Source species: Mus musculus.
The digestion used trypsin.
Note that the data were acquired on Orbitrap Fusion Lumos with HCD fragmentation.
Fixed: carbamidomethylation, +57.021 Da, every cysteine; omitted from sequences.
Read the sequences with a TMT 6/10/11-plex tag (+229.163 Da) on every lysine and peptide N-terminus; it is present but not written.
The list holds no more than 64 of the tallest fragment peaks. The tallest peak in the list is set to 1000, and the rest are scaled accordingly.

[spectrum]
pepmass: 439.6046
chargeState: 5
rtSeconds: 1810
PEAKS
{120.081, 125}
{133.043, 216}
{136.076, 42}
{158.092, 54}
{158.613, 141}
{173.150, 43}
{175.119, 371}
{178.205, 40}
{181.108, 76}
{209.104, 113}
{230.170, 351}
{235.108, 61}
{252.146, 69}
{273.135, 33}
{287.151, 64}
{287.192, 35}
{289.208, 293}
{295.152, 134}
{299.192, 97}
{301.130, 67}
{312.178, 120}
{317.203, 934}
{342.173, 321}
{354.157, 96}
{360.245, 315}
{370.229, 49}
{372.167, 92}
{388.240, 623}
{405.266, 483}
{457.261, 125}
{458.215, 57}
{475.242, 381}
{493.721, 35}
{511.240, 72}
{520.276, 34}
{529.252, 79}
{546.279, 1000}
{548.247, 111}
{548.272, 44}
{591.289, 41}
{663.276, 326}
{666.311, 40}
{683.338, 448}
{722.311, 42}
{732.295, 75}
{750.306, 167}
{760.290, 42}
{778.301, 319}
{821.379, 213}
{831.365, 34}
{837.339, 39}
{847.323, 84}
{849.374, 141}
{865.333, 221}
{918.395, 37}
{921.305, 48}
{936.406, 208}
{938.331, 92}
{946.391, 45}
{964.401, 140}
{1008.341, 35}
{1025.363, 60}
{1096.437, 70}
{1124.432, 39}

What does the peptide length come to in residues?
The peptide is 16 residues long.

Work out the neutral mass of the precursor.
By the relation M = (m/z − 1.00728) × 5, M is 2192.987 Da.

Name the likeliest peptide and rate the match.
{"SACDFREDDSVHAYHR": 0.99}

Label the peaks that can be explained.
546.28,y4
317.20,b1
388.24,b2
683.34,y5
475.24,y3
175.12,y1
230.17,whole tag
342.17,y5(2+)
360.25,a2
289.21,a1
133.04,imm C(cam)
295.15,y2-NH3
120.08,imm F
312.18,y2
209.10,int HA
548.25,int DFRE
372.17,int HAY
529.25,y4-NH3
181.11,int HA-CO
511.24,y12(3+)
301.13,int YH
235.11,int AY
458.22,y3-NH3
158.09,y1-NH3
370.23,b2-H2O
548.27,b3
136.08,imm Y
666.31,y5-NH3
520.28,a3
273.14,int YH-CO

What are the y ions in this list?
y1, y2, y3, y4, y5 and y12.

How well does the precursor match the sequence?
The deviation from the calculated m/z of 439.6045 is +0.3 ppm.

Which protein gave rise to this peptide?
Endonuclease G, mitochondrial (Endog, O08600), residues 108 to 123.

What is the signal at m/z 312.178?
That's y2 at m/z 312.178, in other words the last 2 residues (HR), charge 1+.